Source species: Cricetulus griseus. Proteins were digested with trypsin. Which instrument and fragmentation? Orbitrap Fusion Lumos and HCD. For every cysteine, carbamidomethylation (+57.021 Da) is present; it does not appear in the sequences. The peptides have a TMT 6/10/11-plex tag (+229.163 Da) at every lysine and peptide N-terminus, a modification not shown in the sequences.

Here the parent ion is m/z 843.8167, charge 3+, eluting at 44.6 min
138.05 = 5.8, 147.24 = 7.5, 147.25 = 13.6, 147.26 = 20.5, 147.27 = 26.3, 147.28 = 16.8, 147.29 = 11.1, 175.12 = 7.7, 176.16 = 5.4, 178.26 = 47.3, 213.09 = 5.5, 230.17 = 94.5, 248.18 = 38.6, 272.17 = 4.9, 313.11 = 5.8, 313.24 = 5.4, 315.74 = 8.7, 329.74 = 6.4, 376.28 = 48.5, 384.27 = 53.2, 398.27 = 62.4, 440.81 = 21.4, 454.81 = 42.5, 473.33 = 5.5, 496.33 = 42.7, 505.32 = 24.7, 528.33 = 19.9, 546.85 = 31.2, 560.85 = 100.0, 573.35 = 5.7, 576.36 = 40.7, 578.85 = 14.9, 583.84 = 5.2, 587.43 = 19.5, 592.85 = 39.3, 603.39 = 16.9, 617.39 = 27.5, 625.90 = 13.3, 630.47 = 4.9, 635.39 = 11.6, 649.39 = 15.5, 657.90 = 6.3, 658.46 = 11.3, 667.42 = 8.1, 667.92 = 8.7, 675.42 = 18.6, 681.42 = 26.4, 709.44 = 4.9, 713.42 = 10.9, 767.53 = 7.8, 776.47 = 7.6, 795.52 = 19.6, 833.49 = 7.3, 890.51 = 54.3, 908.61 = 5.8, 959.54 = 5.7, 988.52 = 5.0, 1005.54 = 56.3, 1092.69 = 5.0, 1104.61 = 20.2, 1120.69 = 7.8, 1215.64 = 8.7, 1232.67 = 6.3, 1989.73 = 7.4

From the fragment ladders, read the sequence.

The 3+ precursor ion, m/z 843.8167, has neutral mass 2528.428 Da.

Start at 19.018 (water plus a proton) and follow the y series from the C-terminus:
y1 376.28: +357.26 = K(+229.16)
y2 505.32: +129.04 = E
y3 576.36: +71.04 = A
y4 675.42: +99.06 = V
y5 776.47: +101.05 = T
y6 833.49: +57.02 = G
y7 890.51: +57.02 = G
y8 1005.54: +115.03 = a mass that would fit D
y9 1104.61: +99.07 = V
y10 1232.67: +128.06 = Q
Last y -> MH+ (whole peptide): 1296.77 = unidentified residues

Reading from the N-terminal end, the b series starts at a proton (1.007):
b1 587.43: +586.42 = K(+229.16) with the terminal +229.16
b2 658.46: +71.03 = A
b3 795.52: +137.06 = H
b4 908.61: +113.09 = L/I

b 908.61 plus y 1232.67 differs from the neutral mass plus two protons by 389.16 = unidentified residues

Reading, N- to C-terminus: KAHL<gap 389.16>QV<gap 115.03>GGTVAEK (unresolved stretches are given as masses). Leu and Ile weigh the same, so both are written L.

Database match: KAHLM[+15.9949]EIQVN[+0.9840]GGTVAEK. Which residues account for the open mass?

389.16 = M[+15.9949]EI (calculated 389.162)
115.03 = N[+0.9840] (calculated 115.027)
Calculated mass 2528.424 Da; observed 2528.428 Da.

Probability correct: 99%
Ion assignments:
* 376.28 = y1
* 505.32 = y2
* 576.36 = y3
* 675.42 = y4
* 776.47 = y5
* 833.49 = y6
* 890.51 = y7
* 1005.54 = y8
* 1104.61 = y9
* 1232.67 = y10
* 587.43 = b1
* 658.46 = b2
* 329.74 = b2++
* 795.52 = b3
* 398.27 = b3++
* 908.61 = b4
* 454.81 = b4++
* 528.33 = b5++
* 592.85 = b6++
* 649.39 = b7++
* 713.42 = b8++
* 988.52 = y8-NH3
* 1215.64 = y10-NH3
* 1120.69 = b6-CH4SO
* 583.84 = b6-H2O++
* 630.47 = a2
* 767.53 = a3
* 230.17 = cleaved tag